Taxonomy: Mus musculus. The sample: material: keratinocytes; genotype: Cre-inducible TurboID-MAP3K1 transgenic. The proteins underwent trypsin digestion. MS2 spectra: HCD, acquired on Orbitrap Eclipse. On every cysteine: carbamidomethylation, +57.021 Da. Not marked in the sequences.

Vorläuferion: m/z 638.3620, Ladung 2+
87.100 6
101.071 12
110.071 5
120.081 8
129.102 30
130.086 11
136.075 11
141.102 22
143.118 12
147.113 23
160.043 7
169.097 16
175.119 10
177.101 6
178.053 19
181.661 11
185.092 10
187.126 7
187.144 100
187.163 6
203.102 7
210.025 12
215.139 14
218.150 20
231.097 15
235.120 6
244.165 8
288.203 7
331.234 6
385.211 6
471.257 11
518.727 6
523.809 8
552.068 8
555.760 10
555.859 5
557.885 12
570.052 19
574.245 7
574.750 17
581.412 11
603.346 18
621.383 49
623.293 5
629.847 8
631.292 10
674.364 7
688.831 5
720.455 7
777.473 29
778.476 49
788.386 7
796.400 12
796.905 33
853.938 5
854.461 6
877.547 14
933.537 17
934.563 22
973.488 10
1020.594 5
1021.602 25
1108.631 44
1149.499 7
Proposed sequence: APSSGVGVPHVLR
ID confidence: confident, 99%
Modifications: none
Chemical formula: C56H94N18O16
Theoretical neutral mass: 1274.7095 Da
Explained intensity: 17%
Cleavages seen: 7 of 12
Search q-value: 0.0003
Species: Mus musculus
Precursor neutral mass: 1274.709 Da
Peak identities: y5 621.383, y7 777.473, a2 141.102, b2 169.097, y1 175.119, p-NH3++ 629.847, y2 288.203, y6 720.455, y10 1020.594, H immonium 110.071